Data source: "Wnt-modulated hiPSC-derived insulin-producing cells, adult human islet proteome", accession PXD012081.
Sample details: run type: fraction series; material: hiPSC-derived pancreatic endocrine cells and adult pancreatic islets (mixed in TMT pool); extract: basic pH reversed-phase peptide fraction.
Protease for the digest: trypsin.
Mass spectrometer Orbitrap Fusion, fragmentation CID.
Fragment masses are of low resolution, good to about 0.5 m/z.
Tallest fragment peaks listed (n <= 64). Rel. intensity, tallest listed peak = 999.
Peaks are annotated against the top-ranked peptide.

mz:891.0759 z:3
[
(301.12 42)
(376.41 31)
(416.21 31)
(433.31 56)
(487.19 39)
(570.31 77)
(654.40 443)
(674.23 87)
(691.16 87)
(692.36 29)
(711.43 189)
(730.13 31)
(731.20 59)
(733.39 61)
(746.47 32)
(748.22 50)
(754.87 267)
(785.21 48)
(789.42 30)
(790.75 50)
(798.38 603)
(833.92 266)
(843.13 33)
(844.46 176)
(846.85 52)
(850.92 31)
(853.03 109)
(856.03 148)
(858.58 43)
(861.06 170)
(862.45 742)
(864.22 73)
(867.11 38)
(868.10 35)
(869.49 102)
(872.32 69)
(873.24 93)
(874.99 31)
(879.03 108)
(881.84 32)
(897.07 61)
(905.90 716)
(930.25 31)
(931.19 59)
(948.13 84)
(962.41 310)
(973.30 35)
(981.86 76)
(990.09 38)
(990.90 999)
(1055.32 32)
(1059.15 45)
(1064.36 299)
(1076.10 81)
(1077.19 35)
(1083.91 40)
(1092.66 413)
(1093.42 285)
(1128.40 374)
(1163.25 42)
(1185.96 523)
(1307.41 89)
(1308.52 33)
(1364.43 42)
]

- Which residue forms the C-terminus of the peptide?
  Lysine, i.e. K.

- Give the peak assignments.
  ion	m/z
y3+	570.31
y4+	733.39
y9+	1307.41
y9++	654.40
y10++	711.43
y11++	754.87
y12++	798.38
y13++	833.92
y14++	862.45
y15++	905.90
y16++	962.41
y17++	990.90
y18++	1064.36
y19++	1092.66
y20++	1128.40
y21++	1185.96
b2+	301.12
b4+	487.19
b6+	691.16
b7+	748.22
b8+	861.06
b9+	948.13
b11+	1076.10
b12+	1163.25
b14+	1364.43
b7-H2O+	730.13
b8-H2O+	843.13
b9-H2O+	930.25
b9-NH3+	931.19
b11+ iso1	1077.19
y9+ iso1	1308.52

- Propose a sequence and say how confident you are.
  {"NWDAGFGLSGASSNPC(+57.02)SETYHGK(+229.16)": "near certain"}

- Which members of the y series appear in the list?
  y3, y4, y9, y10, y11, y12, y13, y14, y15, y16, y17, y18, y19, y20 and y21.

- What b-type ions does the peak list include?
  b2, b4, b6, b7, b8, b9, b11, b12 and b14.

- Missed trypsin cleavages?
  None.

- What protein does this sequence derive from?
  Carboxypeptidase A1 (CPA1, P15085), residues 256 to 278.